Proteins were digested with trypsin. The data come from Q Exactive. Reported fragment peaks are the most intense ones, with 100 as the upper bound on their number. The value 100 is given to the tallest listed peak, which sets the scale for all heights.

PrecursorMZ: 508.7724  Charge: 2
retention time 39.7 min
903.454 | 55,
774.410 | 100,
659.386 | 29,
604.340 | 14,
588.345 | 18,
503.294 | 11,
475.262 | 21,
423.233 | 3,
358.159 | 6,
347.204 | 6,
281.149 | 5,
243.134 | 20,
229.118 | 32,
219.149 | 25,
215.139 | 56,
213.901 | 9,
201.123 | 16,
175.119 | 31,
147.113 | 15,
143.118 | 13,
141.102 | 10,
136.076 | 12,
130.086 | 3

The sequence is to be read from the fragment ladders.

The precursor ion (m/z 508.7724, charge 2+) has a neutral mass of 1015.530 Da.

y ladder from the C-terminus, baseline water + proton = 19.018:
y1 175.119: +156.101 = R
y3 347.204: +172.085 = tentatively A + T, order unknown
y4 475.262: +128.058 = Q
y5 588.345: +113.083 = L/I
y6 659.386: +71.041 = A
y7 774.410: +115.024 = D
y8 903.454: +129.044 = E
How far from the last y ion to MH+? 113.08 = L/I

b ladder, starting at 1.007 for a proton, read from the N-terminus:
b2 243.134: +242.127 = tentatively E + L/I, or K + N, order unknown
b3 358.159: +115.025 = D

Putting the steps together: LEDALQ(172.085 Da)R. This is not a full sequence. Leu and Ile weigh the same, so both are written L.

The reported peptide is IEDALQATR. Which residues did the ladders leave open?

AT weighs 172.085, for the gap of 172.085.
Whole peptide: calculated 1015.530 Da, measured 1015.530.

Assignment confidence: near certain
What each peak is:
175.119: y1
347.204: y3
475.262: y4
588.345: y5
659.386: y6
774.410: y7
903.454: y8
243.134: b2
358.159: b3
215.139: a2